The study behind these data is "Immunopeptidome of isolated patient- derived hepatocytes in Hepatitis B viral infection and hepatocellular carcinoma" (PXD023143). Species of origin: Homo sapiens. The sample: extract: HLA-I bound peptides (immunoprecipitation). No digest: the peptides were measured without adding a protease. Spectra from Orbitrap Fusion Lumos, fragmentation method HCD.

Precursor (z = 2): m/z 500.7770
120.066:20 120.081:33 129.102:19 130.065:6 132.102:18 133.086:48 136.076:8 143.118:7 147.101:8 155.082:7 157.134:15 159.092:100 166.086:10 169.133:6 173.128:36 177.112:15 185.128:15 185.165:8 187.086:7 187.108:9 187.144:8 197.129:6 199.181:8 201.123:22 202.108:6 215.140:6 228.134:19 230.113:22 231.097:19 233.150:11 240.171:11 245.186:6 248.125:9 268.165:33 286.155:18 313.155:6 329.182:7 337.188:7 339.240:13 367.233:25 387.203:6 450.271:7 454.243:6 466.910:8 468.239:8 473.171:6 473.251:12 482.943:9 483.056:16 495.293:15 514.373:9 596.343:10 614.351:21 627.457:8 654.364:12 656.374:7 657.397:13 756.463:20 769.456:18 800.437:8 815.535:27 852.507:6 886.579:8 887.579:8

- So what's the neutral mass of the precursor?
  The value is 999.539 Da, the product of (m/z − 1.00728) and 2.

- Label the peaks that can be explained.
  120.066 → y1 +T
248.125 → y2 +Q
614.351 → y6
800.437 → y7 +W
201.123 → b2 +SL
387.203 → b3 +W
654.364 → b6 +PGI
230.113 → y2-H2O
231.097 → y2-NH3
329.182 → y3-H2O
596.343 → y6-H2O
173.128 → a2
268.165 → int. PGI
367.233 → int. PGIV
454.243 → int. LWPG
495.293 → int. PGIVQ
159.092 → W immonium

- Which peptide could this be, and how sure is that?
  1. SLWPGIVQT - 0.99

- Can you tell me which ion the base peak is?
  Peak at m/z 159.092, assigned W immonium: the immonium ion of tryptophan.

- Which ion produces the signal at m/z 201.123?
  The signal at m/z 201.123 is annotated b2: the first 2 residues (SL), charge 1+.

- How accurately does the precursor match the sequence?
  Error in ppm: +0.5 (calculated m/z 500.7767).